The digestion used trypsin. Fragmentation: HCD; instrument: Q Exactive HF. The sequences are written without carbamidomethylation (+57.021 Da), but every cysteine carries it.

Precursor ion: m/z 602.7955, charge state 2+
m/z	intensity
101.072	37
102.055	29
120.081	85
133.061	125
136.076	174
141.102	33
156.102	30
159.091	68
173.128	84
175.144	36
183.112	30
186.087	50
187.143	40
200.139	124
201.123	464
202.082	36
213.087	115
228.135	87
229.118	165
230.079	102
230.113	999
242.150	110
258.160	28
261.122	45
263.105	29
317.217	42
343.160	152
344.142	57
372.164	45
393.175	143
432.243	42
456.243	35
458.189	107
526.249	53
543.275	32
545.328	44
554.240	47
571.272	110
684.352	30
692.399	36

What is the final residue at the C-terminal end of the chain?
N (asparagine).

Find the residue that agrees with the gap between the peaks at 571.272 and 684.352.
Gap 113.080: leucine or isoleucine (L/I), residue mass 113.084.

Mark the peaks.
imm Q	101.072
y1	133.061
imm Y	136.076
int. NI-CO	200.139
a2	201.123
y2-NH3	213.087
int. NI	228.135
b2	229.118
y2	230.113
int. IQ	242.150
int. YP	261.122
int. IDN	343.160
b3	344.142
y3	393.175
int. IDNI	456.243
b4	458.189
a5	543.275
b5-NH3	554.240
b5	571.272
b6	684.352

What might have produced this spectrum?
DIDNIIQYPN
Reliability: very strong, 99%

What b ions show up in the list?
b2, b3, b4, b5 and b6.

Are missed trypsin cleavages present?
Missed cleavages: none.

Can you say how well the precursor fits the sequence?
Compared with the calculated m/z (602.7959), the error amounts to -0.6 ppm.

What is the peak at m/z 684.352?
The signal at m/z 684.352 is annotated b6: the first 6 residues (DIDNII), charge 1+.